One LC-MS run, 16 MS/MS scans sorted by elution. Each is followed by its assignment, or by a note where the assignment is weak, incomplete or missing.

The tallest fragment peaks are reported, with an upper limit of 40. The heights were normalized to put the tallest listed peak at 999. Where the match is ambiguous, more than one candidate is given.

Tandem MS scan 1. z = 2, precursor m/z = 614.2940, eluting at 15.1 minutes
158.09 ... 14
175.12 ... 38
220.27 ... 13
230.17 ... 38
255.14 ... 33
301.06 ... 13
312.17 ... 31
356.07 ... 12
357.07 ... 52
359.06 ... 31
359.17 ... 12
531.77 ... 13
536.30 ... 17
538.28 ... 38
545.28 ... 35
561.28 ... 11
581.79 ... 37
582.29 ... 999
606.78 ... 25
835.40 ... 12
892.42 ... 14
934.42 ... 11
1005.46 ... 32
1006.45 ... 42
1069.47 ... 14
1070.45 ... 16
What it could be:
1. (+229.16)-GGGYGM(+15.99)MGPR (prob. 35%)
2. (+229.16)-GGGYGMM(+15.99)GPR (prob. 25%)
The doubt is over which residue is modified.
Peak assignments under the best match:
p-CH4SO²⁺: 582.29
y1: 175.12
tag ion: 230.17
y2-NH3: 255.14
y3-NH3: 312.17
b8-CH4SO: 892.42
y1-NH3: 158.09
b7-CH4SO: 835.40

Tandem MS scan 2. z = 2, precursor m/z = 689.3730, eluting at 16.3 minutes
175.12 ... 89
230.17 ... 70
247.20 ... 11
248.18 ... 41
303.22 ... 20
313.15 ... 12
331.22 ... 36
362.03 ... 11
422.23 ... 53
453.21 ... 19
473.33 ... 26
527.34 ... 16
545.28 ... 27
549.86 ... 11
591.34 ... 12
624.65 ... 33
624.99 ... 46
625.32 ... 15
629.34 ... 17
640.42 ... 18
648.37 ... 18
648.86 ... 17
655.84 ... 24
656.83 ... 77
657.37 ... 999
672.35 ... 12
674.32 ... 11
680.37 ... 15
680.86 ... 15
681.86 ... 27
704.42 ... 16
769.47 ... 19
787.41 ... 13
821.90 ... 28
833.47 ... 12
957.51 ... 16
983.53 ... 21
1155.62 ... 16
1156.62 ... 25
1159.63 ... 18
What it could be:
1. (+229.16)-TM(+15.99)IIEQNQR (prob. 90%)
PTMs: a TMT 6/10/11-plex tag on the N-terminus and oxidation on M2 | Protein's organism: Oceanidesulfovibrio marinus
Peak assignments:
p-CH4SO²⁺: 657.37
y1: 175.12
tag ion: 230.17
b1: 331.22
y4: 545.28
y8-CH4SO: 983.53
a1: 303.22
b5-CH4SO: 769.47
b4-CH4SO: 640.42
b3-CH4SO: 527.34
b4: 704.42
p-NH3²⁺: 680.86
p-H2O²⁺: 680.37
y6: 787.41
b3: 591.34
b5: 833.47
y5: 674.32

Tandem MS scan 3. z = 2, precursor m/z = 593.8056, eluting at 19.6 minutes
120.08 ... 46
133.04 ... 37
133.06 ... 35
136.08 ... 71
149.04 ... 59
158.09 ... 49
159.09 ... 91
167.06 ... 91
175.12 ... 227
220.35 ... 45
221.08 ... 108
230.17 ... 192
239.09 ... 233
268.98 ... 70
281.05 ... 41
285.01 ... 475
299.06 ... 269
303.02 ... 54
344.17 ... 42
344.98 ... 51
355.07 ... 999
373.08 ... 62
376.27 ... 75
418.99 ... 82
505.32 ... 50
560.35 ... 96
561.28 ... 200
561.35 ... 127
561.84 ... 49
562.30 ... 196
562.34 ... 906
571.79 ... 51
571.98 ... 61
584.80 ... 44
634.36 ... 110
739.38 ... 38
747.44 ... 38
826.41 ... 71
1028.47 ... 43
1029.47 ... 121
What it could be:
1. (+229.16)-TTSYGSWR (prob. 90%)
PTMs: a TMT 6/10/11-plex tag on the N-terminus
Peak assignments:
y1: 175.12
tag ion: 230.17
immonium W: 159.09
immonium Y: 136.08
b6: 826.41
y1-NH3: 158.09
p-H2O²⁺: 584.80
y2-NH3: 344.17
b5: 739.38

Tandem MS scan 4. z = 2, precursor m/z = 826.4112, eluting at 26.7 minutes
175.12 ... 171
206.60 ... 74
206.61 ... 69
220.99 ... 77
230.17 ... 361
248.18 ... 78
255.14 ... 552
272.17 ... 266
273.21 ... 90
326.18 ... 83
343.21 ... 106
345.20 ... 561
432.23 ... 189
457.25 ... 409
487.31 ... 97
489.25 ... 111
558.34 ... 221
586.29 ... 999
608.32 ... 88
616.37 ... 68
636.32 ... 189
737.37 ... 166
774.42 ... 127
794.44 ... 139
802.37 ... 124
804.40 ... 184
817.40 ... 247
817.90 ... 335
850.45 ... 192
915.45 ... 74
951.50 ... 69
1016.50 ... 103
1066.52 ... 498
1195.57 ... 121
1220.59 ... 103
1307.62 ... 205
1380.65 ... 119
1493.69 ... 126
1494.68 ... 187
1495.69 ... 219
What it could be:
1. (+229.16)-DSGFTITDENAPR (prob. 99%)
PTMs: a TMT 6/10/11-plex tag on the N-terminus | Protein's organism: Oceanidesulfovibrio marinus
Peak assignments:
y5: 586.29
b1: 345.20
y2-NH3: 255.14
b8: 1066.52
y4: 457.25
tag ion: 230.17
p-NH3²⁺: 817.90
y2: 272.17
p-H2O²⁺: 817.40
y12: 1307.62
b6: 850.45
b2: 432.23
b4: 636.32
y1: 175.12
b5: 737.37
y7: 802.37
b9: 1195.57
b11: 1380.65
b3: 489.25
y3: 343.21
y9: 1016.50
y11: 1220.59
a4: 608.32
y3-NH3: 326.18
y8: 915.45
b7: 951.50

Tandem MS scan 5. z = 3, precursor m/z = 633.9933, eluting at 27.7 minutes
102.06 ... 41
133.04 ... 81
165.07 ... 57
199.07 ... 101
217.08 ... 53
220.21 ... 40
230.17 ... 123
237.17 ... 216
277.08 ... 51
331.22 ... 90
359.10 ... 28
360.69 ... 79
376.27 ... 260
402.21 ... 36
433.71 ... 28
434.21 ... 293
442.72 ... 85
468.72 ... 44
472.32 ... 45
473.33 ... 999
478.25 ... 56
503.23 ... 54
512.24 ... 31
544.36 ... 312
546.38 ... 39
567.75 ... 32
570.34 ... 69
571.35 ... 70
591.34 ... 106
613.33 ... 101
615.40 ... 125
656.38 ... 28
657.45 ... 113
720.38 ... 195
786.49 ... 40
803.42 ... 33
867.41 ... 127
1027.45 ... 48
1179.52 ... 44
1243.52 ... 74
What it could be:
1. (+229.16)-TM(+15.99)LEM(+15.99)C(+57.02)SEIAPK(+229.16) (prob. 99%)
PTMs: a TMT 6/10/11-plex tag on the N-terminus, oxidation on M2, oxidation on M5, carbamidomethylation on C6 and a TMT 6/10/11-plex tag on K12 | Protein's organism: Oceanidesulfovibrio marinus
Peak assignments:
y2: 473.33
y3: 544.36
y1: 376.27
y2²⁺: 237.17
b4: 720.38
b5: 867.41
tag ion: 230.17
y4: 657.45
b3: 591.34
int(SE-H2O): 199.07
b1: 331.22
immonium C(cam): 133.04
b8: 1243.52
b2: 478.25
int(SE): 217.08
int(EM(+15.99)): 277.08
b6: 1027.45
b8-CH4SO: 1179.52
immonium E: 102.06
y5: 786.49
b5-CH4SO: 803.42
b4-CH4SO: 656.38

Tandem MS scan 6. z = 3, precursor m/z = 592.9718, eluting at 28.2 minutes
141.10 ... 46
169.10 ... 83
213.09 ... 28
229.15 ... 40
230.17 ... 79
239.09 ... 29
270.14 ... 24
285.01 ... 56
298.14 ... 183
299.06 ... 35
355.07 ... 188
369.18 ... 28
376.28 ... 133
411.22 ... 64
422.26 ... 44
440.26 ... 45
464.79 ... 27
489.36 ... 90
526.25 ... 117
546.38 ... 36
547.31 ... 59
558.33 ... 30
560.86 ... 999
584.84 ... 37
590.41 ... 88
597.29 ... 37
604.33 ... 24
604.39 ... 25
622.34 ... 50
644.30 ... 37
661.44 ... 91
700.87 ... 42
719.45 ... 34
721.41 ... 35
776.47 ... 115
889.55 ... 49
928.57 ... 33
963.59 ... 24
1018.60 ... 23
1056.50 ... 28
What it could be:
1. (+229.16)-QYTVPDSIEEGGPR (prob. 60%)
Peak assignments:
tag ion: 230.17
b3: 622.34
y6: 644.30
b4: 721.41
y10: 1056.50
b3-H2O: 604.33

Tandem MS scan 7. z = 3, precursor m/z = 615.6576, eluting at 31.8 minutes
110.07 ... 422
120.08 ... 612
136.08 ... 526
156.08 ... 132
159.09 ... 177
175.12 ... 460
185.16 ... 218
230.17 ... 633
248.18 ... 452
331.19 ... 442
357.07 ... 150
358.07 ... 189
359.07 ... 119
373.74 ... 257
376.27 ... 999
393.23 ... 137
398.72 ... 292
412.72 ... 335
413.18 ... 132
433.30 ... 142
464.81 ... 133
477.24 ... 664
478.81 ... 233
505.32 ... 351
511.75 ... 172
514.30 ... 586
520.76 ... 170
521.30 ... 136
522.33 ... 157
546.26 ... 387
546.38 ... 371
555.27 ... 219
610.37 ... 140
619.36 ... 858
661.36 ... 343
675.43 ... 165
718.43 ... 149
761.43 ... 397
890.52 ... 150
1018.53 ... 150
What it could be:
1. (+229.16)-FHFYESSVNEK(+229.16) (prob. 99%)
PTMs: a TMT 6/10/11-plex tag on the N-terminus and a TMT 6/10/11-plex tag on K11 | Protein's organism: Oceanidesulfovibrio marinus
Peak assignments:
y1: 376.27
y3: 619.36
b5²⁺: 477.24
tag ion: 230.17
immonium F: 120.08
b2: 514.30
immonium Y: 136.08
b3²⁺: 331.19
immonium H: 110.07
y2: 505.32
b3: 661.36
b4²⁺: 412.72
b7-H2O²⁺: 555.27
b6-H2O²⁺: 511.75
b6²⁺: 520.76
y4: 718.43

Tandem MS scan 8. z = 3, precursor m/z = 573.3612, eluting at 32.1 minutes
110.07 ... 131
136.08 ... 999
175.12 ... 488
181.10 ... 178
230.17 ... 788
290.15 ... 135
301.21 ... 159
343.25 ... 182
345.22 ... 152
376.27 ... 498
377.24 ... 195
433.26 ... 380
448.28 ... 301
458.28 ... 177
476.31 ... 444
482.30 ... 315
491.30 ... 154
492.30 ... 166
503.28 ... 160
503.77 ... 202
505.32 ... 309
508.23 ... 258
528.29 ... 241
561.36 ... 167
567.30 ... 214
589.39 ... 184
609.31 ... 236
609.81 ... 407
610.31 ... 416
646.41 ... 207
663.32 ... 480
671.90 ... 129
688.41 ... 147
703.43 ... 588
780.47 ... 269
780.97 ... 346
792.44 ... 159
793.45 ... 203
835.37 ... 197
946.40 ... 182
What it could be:
1. (+229.16)-IVVVDK(+229.16)DDK(+229.16) (prob. 90%)
PTMs: a TMT 6/10/11-plex tag on the N-terminus, a TMT 6/10/11-plex tag on K6 and a TMT 6/10/11-plex tag on K9
Peak assignments:
tag ion: 230.17
y1: 376.27
y4²⁺: 482.30
b1: 343.25
y2: 491.30
y8²⁺: 688.41
b8²⁺: 671.90

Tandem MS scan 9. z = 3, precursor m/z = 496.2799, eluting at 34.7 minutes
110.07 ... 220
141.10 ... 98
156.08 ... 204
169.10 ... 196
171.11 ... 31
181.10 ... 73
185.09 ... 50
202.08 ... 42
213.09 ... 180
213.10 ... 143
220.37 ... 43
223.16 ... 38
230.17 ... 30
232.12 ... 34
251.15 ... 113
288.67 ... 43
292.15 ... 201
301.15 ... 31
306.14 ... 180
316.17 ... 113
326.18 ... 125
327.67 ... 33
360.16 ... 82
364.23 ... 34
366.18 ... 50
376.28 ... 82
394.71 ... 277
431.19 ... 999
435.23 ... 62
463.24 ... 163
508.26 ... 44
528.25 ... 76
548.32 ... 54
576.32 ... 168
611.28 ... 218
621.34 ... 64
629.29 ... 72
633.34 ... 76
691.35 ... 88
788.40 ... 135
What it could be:
1. (+229.16)-YDLIM(+15.99)TEK(+229.16) (prob. 90%)
PTMs: a TMT 6/10/11-plex tag on the N-terminus, oxidation on M5 and a TMT 6/10/11-plex tag on K8 | Protein's organism: Oceanidesulfovibrio marinus
Peak assignments:
y1: 376.28
b3: 621.34
b2: 508.26
tag ion: 230.17

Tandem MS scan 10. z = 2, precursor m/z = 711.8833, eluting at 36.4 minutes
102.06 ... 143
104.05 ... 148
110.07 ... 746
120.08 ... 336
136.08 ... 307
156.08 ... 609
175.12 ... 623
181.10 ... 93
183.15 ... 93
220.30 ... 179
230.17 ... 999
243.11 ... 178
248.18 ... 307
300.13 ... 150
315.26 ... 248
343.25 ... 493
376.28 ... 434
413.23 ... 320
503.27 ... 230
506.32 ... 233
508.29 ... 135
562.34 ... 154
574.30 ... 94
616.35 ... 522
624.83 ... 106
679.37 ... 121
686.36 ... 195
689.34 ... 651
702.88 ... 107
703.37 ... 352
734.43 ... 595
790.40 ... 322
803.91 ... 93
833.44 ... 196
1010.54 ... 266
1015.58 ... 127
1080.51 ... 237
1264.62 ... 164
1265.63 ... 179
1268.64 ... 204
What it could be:
1. (+229.16)-LYIDFEHTR (prob. 99%)
PTMs: a TMT 6/10/11-plex tag on the N-terminus | Protein's organism: Oceanidesulfovibrio marinus
Peak assignments:
tag ion: 230.17
immonium H: 110.07
y5: 689.34
y1: 175.12
b4: 734.43
b1: 343.25
p-NH3²⁺: 703.37
immonium F: 120.08
y3: 413.23
immonium Y: 136.08
b6: 1010.54
a1: 315.26
y8: 1080.51
b2: 506.32
immonium E: 102.06
p-H2O²⁺: 702.88
b8²⁺: 624.83
b7²⁺: 574.30

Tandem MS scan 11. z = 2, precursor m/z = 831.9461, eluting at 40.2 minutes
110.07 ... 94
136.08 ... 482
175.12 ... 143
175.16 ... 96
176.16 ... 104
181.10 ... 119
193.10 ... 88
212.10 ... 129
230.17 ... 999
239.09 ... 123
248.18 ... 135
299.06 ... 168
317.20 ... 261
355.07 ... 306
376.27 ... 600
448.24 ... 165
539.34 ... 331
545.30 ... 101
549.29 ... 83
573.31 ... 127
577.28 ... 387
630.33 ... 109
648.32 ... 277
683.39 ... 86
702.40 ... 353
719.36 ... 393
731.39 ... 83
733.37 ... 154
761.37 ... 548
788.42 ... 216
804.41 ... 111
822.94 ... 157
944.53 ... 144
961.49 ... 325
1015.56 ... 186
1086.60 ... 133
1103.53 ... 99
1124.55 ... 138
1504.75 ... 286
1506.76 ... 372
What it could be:
1. (+229.16)-SMEAALEYYK(+229.16) (prob. 99%)
PTMs: a TMT 6/10/11-plex tag on the N-terminus and a TMT 6/10/11-plex tag on K10 | Protein's organism: Oceanidesulfovibrio marinus
Peak assignments:
tag ion: 230.17
y1: 376.27
immonium Y: 136.08
b5: 719.36
b3: 577.28
y3: 702.40
y2: 539.34
b7: 961.49
b4: 648.32
b1: 317.20
y6: 1015.56
b2: 448.24
p-H2O²⁺: 822.94
y5: 944.53
b8: 1124.55
y7: 1086.60
a3: 549.29

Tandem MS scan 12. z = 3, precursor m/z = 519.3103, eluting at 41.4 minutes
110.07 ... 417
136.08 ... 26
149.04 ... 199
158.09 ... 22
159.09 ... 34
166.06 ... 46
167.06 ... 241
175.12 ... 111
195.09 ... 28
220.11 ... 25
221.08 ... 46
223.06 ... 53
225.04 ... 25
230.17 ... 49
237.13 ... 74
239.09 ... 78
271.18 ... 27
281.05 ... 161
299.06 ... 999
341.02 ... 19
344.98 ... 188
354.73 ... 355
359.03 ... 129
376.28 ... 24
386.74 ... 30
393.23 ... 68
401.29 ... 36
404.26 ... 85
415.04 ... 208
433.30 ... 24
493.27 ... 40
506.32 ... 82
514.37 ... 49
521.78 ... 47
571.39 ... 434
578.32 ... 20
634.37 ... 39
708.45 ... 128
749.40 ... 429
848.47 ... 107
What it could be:
1. (+229.16)-YLQDVHGLLLR (prob. 99%)
PTMs: a TMT 6/10/11-plex tag on the N-terminus
Peak assignments:
y5: 571.39
b4: 749.40
immonium H: 110.07
y6²⁺: 354.73
y6: 708.45
y1: 175.12
b5: 848.47
y7²⁺: 404.26
b2: 506.32
int(VH): 237.13
b1: 393.23
y4: 514.37
tag ion: 230.17
b7²⁺: 521.78
b6²⁺: 493.27
b3: 634.37
y3: 401.29
int(HG): 195.09
y2-NH3: 271.18
immonium Y: 136.08
y1-NH3: 158.09
b8²⁺: 578.32

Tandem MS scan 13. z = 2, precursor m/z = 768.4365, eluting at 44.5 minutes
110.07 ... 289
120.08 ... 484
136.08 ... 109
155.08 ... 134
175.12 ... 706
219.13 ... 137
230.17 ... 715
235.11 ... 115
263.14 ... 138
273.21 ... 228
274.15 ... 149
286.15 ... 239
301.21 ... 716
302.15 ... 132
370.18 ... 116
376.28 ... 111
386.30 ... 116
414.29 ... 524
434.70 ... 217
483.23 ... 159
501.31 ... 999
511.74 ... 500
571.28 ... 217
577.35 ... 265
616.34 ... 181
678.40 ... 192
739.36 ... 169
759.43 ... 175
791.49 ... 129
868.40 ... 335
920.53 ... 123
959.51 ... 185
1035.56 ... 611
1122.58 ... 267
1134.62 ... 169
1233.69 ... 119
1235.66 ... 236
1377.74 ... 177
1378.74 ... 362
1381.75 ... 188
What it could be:
1. (+229.16)-ALYTLEDVVQR (prob. 99%)
PTMs: a TMT 6/10/11-plex tag on the N-terminus
Peak assignments:
y4: 501.31
b1: 301.21
tag ion: 230.17
y1: 175.12
b7: 1035.56
b2: 414.29
y9: 1122.58
b3: 577.35
y2-NH3: 286.15
y10: 1235.66
a1: 273.21
b4: 678.40
y8: 959.51
y5: 616.34
p-H2O²⁺: 759.43
b8: 1134.62
b5: 791.49
b6: 920.53
b9: 1233.69
a2: 386.30
immonium Y: 136.08

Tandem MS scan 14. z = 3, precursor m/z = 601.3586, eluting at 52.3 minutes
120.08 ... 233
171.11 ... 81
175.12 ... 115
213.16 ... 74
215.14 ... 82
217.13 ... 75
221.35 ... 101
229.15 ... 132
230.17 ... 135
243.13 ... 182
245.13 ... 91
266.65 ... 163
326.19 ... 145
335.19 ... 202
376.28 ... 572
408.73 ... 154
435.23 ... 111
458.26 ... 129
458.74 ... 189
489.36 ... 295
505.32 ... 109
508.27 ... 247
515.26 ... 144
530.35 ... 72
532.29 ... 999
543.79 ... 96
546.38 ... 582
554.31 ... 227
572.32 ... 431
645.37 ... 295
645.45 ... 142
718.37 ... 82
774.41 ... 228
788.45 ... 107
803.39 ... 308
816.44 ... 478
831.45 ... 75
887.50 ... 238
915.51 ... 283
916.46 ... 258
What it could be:
1. (+229.16)-WSGAGDIVAAVGLK(+229.16) (prob. 90%)
PTMs: a TMT 6/10/11-plex tag on the N-terminus and a TMT 6/10/11-plex tag on K14 | Protein's organism: Oceanidesulfovibrio marinus
Peak assignments:
y3: 546.38
y1: 376.28
b6: 803.39
y2: 489.36
b7: 916.46
y4: 645.45
tag ion: 230.17
Apparently also in the isolation window: (+229.16)-GPSTPFVLELPPYR (3+, m/z 601.34): y1 175.12, y3 435.23, y4 532.29, b4 572.32, y5 645.37, y6 774.41, b6 816.44, y7 887.50, b7 915.51

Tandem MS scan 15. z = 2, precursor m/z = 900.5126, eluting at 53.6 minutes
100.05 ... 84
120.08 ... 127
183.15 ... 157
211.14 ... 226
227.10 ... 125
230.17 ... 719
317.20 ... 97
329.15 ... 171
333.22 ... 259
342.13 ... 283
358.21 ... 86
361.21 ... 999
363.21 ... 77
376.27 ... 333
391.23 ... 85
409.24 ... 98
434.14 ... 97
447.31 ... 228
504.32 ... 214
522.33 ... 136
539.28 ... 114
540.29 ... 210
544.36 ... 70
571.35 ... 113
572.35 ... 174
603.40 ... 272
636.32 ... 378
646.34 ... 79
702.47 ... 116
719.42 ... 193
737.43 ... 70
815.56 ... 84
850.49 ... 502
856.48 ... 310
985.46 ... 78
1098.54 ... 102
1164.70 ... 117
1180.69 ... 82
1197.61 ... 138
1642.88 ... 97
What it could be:
1. (+229.16)-SFGDWYLVGVAK(+229.16) (prob. 99%)
PTMs: a TMT 6/10/11-plex tag on the N-terminus and a TMT 6/10/11-plex tag on K12
Peak assignments:
tag ion: 230.17
b4: 636.32
y1: 376.27
y4: 603.40
y2: 447.31
b8: 1197.61
immonium F: 120.08
y8: 1164.70
y5: 702.47
b7: 1098.54
b1: 317.20
y6: 815.56
b6: 985.46

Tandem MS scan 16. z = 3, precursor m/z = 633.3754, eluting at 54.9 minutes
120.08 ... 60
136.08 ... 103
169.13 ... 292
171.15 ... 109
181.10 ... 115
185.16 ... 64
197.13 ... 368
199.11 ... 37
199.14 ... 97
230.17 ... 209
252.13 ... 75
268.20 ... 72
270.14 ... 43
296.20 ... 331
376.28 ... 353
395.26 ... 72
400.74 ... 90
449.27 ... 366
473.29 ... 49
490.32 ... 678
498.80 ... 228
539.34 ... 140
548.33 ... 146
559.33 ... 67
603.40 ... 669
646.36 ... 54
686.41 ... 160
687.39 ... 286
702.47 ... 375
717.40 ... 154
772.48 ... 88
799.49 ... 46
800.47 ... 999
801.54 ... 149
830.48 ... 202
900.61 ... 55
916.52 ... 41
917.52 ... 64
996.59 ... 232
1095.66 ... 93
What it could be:
1. (+229.16)-TLSDALPTAIFYK(+229.16) (prob. 99%)
PTMs: a TMT 6/10/11-plex tag on the N-terminus and a TMT 6/10/11-plex tag on K13
Peak assignments:
y1: 376.28
tag ion: 230.17
b6: 830.48
y3: 686.41
b5: 717.40
y2: 539.34
immonium Y: 136.08
immonium F: 120.08
b4: 646.36
y4: 799.49
Apparently also in the isolation window: (+229.16)-TLDAGLPVVVVINK(+229.16) (3+, m/z 632.74): y2 490.32, b3 559.33, y3 603.40, b5 687.39, y4 702.47, b6 800.47, y5 801.54, y6 900.61, b8 996.59, b9 1095.66

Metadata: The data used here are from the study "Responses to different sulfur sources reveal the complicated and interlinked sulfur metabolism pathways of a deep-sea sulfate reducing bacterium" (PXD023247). Derived from Oceanidesulfovibrio marinus. Sample details: run type: fraction series; strain: CS1; material: cells. The enzyme used for digestion was trypsin. Spectra were recorded on Q Exactive Plus using HCD fragmentation.